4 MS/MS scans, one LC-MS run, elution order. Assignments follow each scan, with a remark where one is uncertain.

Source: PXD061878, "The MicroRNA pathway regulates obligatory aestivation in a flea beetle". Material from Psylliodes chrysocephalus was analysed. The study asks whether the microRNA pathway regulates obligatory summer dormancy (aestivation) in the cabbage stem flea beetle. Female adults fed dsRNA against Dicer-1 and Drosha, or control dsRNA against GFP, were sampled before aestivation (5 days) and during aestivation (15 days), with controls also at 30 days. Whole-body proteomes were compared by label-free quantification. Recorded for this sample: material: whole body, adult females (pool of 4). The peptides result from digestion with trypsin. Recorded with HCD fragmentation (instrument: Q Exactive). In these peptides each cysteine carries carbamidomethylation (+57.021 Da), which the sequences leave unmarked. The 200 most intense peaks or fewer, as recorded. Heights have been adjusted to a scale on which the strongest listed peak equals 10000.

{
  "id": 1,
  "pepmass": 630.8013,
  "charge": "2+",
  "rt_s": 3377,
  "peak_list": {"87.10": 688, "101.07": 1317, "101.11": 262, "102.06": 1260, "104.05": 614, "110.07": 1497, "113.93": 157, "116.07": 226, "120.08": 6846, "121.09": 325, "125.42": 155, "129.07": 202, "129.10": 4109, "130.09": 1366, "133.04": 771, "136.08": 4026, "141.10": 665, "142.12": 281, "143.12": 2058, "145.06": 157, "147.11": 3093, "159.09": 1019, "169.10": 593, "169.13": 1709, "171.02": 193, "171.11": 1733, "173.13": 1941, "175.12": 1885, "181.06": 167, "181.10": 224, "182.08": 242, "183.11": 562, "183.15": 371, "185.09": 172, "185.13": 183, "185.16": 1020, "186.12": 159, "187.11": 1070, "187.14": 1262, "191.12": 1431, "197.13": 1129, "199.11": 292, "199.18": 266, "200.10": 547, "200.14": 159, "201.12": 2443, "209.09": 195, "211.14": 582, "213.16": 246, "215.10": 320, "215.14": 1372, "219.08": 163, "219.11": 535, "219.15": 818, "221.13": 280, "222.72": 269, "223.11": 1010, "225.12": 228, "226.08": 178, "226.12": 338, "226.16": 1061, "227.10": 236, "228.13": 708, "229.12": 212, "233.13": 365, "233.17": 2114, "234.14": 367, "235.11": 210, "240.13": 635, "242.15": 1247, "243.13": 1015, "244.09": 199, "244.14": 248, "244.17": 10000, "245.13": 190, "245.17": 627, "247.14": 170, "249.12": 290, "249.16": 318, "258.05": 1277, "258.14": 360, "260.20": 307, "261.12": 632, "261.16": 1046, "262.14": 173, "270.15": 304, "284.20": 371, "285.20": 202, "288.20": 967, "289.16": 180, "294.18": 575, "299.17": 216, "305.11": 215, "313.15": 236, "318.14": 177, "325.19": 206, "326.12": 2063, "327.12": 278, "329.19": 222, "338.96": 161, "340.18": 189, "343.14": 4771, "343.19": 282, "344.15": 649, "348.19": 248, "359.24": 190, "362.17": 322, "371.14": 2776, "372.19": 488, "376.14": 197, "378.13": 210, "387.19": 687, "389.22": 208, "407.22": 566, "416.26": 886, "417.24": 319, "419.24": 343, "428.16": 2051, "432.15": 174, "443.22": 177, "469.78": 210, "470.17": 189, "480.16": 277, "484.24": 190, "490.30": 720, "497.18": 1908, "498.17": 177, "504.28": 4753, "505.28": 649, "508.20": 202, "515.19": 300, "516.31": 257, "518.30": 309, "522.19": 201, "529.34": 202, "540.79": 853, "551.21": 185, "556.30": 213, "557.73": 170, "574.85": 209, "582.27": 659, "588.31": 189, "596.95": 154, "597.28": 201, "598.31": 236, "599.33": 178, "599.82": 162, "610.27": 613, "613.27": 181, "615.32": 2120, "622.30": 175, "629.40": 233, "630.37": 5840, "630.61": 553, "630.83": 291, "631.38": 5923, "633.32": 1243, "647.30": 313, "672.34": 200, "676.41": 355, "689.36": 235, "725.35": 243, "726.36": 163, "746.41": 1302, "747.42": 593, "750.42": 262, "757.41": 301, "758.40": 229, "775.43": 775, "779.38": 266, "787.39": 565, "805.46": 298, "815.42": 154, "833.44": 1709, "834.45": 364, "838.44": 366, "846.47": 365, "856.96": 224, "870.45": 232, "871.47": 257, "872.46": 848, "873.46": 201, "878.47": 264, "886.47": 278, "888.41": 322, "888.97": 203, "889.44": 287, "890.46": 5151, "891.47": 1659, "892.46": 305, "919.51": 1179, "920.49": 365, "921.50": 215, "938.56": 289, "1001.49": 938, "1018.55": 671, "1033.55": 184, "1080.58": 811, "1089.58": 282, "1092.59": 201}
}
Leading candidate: CN[Ammonia-loss]IGSIEPYPK
ID confidence: moderate, 75%
Assignments: 101.11 is immonium K; 102.06 is immonium E; 129.10 is y1-H2O; 130.09 is y1-NH3; 133.04 is a1; 136.08 is immonium Y; 143.12 is IG-CO internal; 145.06 is GS internal; 147.11 is y1; 171.11 is IG internal; 173.13 is SI-CO internal; 183.11 is SI-H2O internal; 199.11 is EP-CO internal; 201.12 is SI internal; 209.09 is EP-H2O internal; 215.14 is IE-CO internal; 225.12 is IE-H2O internal; 226.16 is y2-H2O; 227.10 is EP internal; 233.13 is PY-CO internal; 240.13 is IGS-H2O internal; 243.13 is IE internal; 244.17 is y2; 245.17 is y2 iso1; 258.05 is b2; 258.14 is IGS internal; 261.12 is PY internal; 340.18 is IEP internal; 343.14 is a3; 344.15 is a3 iso1; 371.14 is b3; 387.19 is GSIE internal; 389.22 is y3-H2O; 407.22 is y3; 428.16 is b4; 497.18 is b5-H2O; 498.17 is b5-NH3; 504.28 is y4; 505.28 is y4 iso1; 515.19 is b5; 610.27 is b6-H2O; 615.32 is y5-H2O; 633.32 is y5; 746.41 is y6; 815.42 is y7-H2O; 833.44 is y7; 834.45 is y7 iso1; 872.46 is y8-H2O; 873.46 is y8-H2O iso1; 890.46 is y8; 891.47 is y8 iso1; 892.46 is y8 iso2

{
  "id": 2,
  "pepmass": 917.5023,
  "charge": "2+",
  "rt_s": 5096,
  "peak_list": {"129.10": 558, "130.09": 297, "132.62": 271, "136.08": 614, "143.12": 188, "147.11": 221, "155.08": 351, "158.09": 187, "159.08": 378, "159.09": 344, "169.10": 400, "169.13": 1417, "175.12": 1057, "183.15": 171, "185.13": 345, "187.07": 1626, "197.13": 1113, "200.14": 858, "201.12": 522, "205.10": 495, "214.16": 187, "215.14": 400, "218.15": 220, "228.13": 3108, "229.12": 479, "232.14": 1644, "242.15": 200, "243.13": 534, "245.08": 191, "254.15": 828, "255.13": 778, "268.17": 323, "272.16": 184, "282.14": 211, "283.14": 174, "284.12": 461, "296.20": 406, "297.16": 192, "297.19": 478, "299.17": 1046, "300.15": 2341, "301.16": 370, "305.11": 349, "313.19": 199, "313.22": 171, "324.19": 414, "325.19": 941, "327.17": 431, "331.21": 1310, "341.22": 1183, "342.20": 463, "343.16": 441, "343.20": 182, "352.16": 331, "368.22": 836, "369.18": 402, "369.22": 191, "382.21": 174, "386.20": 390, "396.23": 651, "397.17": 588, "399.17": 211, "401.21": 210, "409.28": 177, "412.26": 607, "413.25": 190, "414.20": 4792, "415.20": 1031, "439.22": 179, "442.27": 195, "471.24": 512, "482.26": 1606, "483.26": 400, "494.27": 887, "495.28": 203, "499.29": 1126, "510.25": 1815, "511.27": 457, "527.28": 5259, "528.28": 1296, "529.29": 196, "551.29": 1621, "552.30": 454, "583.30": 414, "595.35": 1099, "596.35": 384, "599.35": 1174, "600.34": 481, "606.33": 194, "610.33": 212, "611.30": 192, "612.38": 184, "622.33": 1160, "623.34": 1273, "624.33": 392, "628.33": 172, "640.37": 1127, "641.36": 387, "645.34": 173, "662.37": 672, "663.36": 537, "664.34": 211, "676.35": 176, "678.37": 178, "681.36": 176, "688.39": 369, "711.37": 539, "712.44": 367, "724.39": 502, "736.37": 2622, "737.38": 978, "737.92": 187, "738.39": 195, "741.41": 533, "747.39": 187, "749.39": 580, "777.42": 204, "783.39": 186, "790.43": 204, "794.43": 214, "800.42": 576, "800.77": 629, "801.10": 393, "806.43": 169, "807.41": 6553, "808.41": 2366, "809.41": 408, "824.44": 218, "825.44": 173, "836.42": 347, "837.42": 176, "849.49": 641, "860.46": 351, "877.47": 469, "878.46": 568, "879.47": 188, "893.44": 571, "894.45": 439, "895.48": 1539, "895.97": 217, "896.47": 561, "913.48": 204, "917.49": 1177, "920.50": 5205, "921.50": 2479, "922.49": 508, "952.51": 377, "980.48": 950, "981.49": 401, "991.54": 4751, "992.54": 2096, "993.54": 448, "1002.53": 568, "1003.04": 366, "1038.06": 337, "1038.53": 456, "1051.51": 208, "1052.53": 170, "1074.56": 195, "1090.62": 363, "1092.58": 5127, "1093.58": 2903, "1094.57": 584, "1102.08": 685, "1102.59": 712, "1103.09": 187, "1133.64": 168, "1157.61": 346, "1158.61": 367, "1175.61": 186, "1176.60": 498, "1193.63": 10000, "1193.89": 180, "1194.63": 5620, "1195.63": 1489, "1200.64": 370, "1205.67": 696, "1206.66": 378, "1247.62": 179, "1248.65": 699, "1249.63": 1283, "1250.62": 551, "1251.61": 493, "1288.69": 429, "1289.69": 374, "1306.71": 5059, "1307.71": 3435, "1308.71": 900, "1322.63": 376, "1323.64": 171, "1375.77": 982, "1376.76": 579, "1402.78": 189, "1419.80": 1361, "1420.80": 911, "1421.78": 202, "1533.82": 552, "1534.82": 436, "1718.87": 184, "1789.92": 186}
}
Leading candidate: DALNLLTTAIANAGYVGR as its M+1 isotope
ID confidence: very strong, 99%
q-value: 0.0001; From protein: Enolase (PSYICH_LOCUS12125, A0A9P0D6B8)
Assignments: 136.08 is immonium Y; 158.09 is y1-NH3; 159.08 is a2; 175.12 is y1; 185.13 is AL internal; 187.07 is b2; 197.13 is LT-H2O internal; 200.14 is LN-CO internal; 215.14 is LT internal; 228.13 is LN internal; 232.14 is y2; 272.16 is a3; 282.14 is b3-H2O; 299.17 is ALN internal; 300.15 is b3; 301.16 is b3 iso1; 331.21 is y3; 341.22 is LNL internal; 386.20 is a4; 397.17 is b4-NH3; 412.26 is ALNL internal; 414.20 is b4; 415.20 is b4 iso1; 442.27 is NLLT internal; 494.27 is y4; 495.28 is y4 iso1; 499.29 is a5; 510.25 is b5-NH3; 527.28 is b5; 528.28 is b5 iso1; 529.29 is b5 iso2; 551.29 is y5; 552.30 is y5 iso1; 622.33 is y6; 623.34 is b6-NH3; 640.37 is b6; 724.39 is b7-NH3; 736.37 is y7; 737.38 is y7 iso1; 741.41 is b7; 807.41 is y8; 808.41 is y8 iso1; 809.41 is y8 iso2; 895.48 is b9-H2O; 896.47 is b9-NH3; 920.50 is y9; 921.50 is y9 iso1; 991.54 is y10; 992.54 is y10 iso1; 993.54 is y10 iso2; 1074.56 is y11-H2O; 1092.58 is y11; 1093.58 is y11 iso1; 1175.61 is y12-H2O; 1176.60 is y12-NH3; 1193.63 is y12; 1194.63 is y12 iso1; 1195.63 is y12 iso2; 1288.69 is y13-H2O; 1289.69 is y13-H2O iso1; 1306.71 is y13; 1307.71 is y13 iso1; 1308.71 is y13 iso2; 1402.78 is y14-NH3; 1419.80 is y14; 1420.80 is y14 iso1

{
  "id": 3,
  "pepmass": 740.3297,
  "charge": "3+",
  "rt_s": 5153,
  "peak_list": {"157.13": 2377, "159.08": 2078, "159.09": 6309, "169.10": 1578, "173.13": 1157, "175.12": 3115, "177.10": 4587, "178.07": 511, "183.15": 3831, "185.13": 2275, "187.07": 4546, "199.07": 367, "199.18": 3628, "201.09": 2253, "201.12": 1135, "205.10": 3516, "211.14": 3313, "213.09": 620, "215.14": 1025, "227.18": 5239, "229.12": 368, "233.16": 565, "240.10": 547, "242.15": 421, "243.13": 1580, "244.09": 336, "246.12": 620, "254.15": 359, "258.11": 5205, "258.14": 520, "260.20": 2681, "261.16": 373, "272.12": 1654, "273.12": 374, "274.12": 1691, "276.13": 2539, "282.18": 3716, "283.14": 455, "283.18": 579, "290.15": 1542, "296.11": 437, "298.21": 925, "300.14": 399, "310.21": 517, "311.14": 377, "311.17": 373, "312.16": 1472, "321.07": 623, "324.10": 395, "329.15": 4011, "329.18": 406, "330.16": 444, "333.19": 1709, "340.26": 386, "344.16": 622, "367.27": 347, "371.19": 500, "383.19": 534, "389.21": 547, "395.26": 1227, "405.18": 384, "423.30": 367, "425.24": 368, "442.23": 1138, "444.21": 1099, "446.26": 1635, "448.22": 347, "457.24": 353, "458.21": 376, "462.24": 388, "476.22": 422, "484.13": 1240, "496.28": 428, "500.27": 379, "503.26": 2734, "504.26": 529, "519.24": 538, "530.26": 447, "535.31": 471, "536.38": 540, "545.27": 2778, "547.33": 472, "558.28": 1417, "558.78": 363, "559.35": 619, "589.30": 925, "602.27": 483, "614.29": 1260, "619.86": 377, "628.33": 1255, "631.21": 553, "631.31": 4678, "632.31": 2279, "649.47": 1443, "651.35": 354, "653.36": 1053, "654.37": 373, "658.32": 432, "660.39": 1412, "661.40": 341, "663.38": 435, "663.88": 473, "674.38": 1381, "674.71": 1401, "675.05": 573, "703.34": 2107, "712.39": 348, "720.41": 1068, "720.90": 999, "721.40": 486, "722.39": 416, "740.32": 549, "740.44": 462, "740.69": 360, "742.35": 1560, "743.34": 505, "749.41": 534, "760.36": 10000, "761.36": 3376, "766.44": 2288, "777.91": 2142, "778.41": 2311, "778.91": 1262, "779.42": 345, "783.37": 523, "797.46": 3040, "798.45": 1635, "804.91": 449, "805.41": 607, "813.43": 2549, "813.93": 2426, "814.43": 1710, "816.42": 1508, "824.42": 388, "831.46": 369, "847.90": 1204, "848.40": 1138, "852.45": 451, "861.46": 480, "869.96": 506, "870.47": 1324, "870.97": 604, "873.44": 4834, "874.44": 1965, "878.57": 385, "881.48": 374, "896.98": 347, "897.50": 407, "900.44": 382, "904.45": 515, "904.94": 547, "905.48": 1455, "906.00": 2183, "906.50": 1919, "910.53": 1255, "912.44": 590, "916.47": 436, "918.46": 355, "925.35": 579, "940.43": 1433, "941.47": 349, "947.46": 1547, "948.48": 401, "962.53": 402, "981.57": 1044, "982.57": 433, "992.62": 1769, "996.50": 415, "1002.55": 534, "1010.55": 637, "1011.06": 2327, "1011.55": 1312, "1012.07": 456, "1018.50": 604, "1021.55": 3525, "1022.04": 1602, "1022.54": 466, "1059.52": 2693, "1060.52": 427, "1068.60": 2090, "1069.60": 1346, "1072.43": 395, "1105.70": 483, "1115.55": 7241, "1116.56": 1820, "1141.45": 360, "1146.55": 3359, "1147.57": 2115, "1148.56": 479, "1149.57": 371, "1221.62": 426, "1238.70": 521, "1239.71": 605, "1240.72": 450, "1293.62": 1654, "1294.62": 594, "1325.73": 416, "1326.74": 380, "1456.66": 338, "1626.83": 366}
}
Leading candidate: DAAALCCYFSWLEQNVDR as its M+1 isotope
ID confidence: very strong, 99%
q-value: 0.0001; From protein: Uncharacterized protein (PSYICH_LOCUS5437, A0A9P0GCH6)
Assignments: 159.08 is a2; 159.09 is immonium W; 175.12 is y1; 187.07 is b2; 240.10 is b3-H2O; 258.11 is b3; 290.15 is y2; 311.14 is b4-H2O; 329.15 is b4; 371.19 is LEQ internal; 389.21 is y3; 442.23 is b5; 484.13 is CCY internal; 503.26 is y4; 504.26 is y4 iso1; 530.26 is y8^2; 614.29 is y5-NH3; 631.31 is y5; 742.35 is y6-H2O; 760.36 is y6; 761.36 is y6 iso1; 873.44 is y7; 874.44 is y7 iso1; 925.35 is b8; 1059.52 is y8; 1072.43 is b9; 1141.45 is b10-H2O; 1146.55 is y9; 1293.62 is y10; 1294.62 is y10 iso1

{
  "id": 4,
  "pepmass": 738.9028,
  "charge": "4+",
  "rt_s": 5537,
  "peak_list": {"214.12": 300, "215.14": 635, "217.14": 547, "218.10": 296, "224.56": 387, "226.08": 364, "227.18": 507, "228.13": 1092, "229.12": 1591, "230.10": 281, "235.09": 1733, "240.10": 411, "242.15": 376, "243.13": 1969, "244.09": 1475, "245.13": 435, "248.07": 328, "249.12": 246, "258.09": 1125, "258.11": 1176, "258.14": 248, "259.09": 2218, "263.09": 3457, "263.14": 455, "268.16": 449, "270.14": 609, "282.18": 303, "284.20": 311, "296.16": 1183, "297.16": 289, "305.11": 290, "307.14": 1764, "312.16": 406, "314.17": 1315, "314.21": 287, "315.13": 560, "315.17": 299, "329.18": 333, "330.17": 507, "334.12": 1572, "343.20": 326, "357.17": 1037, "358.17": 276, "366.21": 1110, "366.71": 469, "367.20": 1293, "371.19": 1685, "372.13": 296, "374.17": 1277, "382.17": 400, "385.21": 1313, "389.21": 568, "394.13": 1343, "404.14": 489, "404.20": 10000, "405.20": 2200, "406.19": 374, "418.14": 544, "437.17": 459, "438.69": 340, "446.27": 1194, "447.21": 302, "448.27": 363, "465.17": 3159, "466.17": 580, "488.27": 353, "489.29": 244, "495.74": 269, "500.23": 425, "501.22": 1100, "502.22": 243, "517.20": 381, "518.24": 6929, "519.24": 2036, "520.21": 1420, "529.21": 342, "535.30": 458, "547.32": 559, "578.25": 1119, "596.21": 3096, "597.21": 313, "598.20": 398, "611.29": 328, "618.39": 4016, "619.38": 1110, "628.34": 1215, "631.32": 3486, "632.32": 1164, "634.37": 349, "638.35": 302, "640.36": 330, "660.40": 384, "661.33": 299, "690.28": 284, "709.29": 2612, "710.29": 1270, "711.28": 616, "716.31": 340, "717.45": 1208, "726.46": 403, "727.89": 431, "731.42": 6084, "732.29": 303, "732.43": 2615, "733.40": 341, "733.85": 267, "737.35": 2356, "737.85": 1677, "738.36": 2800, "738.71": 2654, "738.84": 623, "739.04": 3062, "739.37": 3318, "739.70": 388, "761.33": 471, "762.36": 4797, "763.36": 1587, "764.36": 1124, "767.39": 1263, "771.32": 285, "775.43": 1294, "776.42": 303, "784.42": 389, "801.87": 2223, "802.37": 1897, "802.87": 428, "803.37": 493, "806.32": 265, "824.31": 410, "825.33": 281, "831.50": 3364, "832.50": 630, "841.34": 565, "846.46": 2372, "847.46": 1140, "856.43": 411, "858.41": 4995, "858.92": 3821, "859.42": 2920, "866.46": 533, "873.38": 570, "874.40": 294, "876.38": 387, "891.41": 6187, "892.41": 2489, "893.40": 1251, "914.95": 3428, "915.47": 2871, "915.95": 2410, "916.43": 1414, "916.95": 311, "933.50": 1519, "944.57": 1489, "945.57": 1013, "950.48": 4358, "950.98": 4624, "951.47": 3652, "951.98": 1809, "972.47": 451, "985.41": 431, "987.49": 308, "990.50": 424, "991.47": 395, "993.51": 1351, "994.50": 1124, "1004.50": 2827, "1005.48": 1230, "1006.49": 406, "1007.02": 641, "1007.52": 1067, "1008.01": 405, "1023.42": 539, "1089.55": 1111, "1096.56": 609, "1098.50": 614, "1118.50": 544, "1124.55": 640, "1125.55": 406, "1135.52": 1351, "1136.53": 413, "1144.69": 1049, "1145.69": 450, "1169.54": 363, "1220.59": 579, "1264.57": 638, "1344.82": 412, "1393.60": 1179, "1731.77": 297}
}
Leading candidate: STSIVGLTDEFTNLESLSLINVGLTSLK as its M+1 isotope
ID confidence: strong, 90%
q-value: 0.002; From protein: Acidic leucine-rich nuclear phosphoprotein 32 family member A (PSYICH_LOCUS9993, A0A9P0CW94)
Assignments: 258.11 is b3-H2O; 371.19 is b4-H2O; 389.21 is b4; 488.27 is b5; 618.39 is y6; 619.38 is y6 iso1; 717.45 is y7; 831.50 is y8; 832.50 is y8 iso1; 856.43 is b9-H2O; 944.57 is y9; 945.57 is y9 iso1; 1144.69 is y11; 1145.69 is y11 iso1; 1344.82 is y13